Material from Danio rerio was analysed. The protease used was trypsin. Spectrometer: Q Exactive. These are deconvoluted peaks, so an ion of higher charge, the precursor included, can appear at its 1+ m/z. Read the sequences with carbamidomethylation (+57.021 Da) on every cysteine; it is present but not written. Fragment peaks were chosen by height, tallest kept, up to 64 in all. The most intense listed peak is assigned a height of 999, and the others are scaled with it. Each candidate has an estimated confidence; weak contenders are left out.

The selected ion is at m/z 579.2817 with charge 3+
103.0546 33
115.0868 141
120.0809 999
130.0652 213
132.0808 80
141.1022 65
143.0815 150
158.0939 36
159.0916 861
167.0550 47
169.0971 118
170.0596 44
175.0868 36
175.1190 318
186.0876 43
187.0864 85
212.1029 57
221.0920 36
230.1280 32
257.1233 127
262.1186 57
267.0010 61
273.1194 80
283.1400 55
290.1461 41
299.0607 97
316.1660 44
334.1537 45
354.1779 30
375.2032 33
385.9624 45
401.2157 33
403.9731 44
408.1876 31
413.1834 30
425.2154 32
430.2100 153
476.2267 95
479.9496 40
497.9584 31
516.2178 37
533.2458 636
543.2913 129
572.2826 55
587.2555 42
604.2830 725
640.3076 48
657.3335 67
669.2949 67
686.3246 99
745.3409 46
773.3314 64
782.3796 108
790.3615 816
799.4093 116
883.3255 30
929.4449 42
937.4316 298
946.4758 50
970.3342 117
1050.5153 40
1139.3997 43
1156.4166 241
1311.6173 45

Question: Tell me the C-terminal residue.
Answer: The residue is arginine (R).

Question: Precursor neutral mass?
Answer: 1734.823 Da [(m/z − 1.00728) × 3].

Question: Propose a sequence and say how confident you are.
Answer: AANPAFNLFWAGWDR - confident, 99%

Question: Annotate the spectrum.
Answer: {"175.1190": "y1", "290.1461": "y2", "476.2267": "y3", "533.2458": "y4", "604.2830": "y5", "790.3615": "y6", "937.4316": "y7", "1050.5153": "y8", "1311.6173": "y10", "143.0815": "b2", "257.1233": "b3", "354.1779": "b4", "425.2154": "b5", "572.2826": "b6", "686.3246": "b7", "799.4093": "b8", "946.4758": "b9", "158.0939": "y1-NH3", "273.1194": "y2-NH3", "516.2178": "y4-NH3", "587.2555": "y5-NH3", "773.3314": "y6-NH3", "408.1876": "b5-NH3", "669.2949": "b7-NH3", "782.3796": "b8-NH3", "929.4449": "b9-NH3", "115.0868": "a2", "141.1022": "int PA-CO", "169.0971": "int PA", "186.0876": "int AN", "212.1029": "int NP", "262.1186": "int FN", "283.1400": "int ANP", "316.1660": "int PAF", "334.1537": "int FW", "375.2032": "int FNL", "430.2100": "int NPAF", "543.2913": "int PAFNL", "120.0809": "immonium F", "159.0916": "immonium W"}

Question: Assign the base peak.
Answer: The m/z 120.0809 peak is immonium F, meaning the immonium ion of phenylalanine.

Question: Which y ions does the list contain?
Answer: y1, y2, y3, y4, y5, y6, y7, y8 and y10.

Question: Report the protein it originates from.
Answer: Protease 1 (P15636, Achromobacter lyticus), residues 327 to 341.